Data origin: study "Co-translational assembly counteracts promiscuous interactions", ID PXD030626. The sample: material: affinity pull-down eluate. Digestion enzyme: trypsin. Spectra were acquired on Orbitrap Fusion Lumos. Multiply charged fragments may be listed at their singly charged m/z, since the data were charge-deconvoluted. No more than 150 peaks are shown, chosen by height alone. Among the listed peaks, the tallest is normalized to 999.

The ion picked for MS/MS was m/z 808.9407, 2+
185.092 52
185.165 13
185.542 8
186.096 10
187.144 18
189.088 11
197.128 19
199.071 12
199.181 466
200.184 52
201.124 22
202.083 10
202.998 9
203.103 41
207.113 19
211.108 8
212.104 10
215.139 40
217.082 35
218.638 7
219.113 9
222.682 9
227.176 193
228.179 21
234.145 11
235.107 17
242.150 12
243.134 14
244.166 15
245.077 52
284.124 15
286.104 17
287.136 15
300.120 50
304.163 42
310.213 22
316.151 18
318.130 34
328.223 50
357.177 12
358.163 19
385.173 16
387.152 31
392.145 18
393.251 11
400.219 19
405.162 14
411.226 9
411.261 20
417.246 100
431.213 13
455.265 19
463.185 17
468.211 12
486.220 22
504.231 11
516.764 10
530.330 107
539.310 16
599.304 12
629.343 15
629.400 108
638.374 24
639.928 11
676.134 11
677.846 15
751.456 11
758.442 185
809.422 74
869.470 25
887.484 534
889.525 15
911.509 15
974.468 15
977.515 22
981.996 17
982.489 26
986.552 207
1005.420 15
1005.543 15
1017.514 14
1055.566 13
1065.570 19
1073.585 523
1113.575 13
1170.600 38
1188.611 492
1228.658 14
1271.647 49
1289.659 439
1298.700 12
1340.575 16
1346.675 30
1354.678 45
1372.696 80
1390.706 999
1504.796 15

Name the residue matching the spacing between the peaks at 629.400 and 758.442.
The residue mass of glutamate (E) is 129.043, which matches the gap of 129.042.

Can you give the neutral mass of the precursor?
In daltons, 1615.867, from (m/z − 1.00728) × 2.

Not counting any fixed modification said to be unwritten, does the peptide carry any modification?
No modification to report.

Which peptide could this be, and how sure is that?
LITTDSVEEVILER
Reliability: 99%

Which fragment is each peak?
1390.706 = y12, 887.484 = y7, 1073.585 = y9, 1188.611 = y10, 199.181 = a2, 1289.659 = y11, 986.552 = y8, 227.176 = b2, 758.442 = y6, 629.400 = y5, 530.330 = y4, 417.246 = y3, 1372.696 = y12-H2O, 185.092 = int TT-H2O, 200.184 = a2 isotope, 300.120 = int TTD-H2O, 328.223 = b3, 1271.647 = y11-H2O, 304.163 = y2, 203.103 = int TT, 215.139 = int IT, 1170.600 = y10-H2O, 217.082 = int TD, 318.130 = int TTD, 869.470 = y7-H2O, 310.213 = b3-H2O, 228.179 = b2 isotope, 411.261 = b4-H2O, 358.163 = int VEE, 197.128 = int IT-H2O, 400.219 = y3-NH3, 187.144 = int IT-CO, 316.151 = int SVE, 287.136 = y2-NH3, 243.134 = int LE, 405.162 = int TTDS, 1055.566 = y9-H2O, 431.213 = int ITTD, 199.071 = int TD-H2O, 189.088 = int TD-CO, 186.096 = int TT-H2O isotope

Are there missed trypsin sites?
No, none.

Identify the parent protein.
Nuclear protein STH1/NPS1 (STH1, P32597), residues 915 to 928.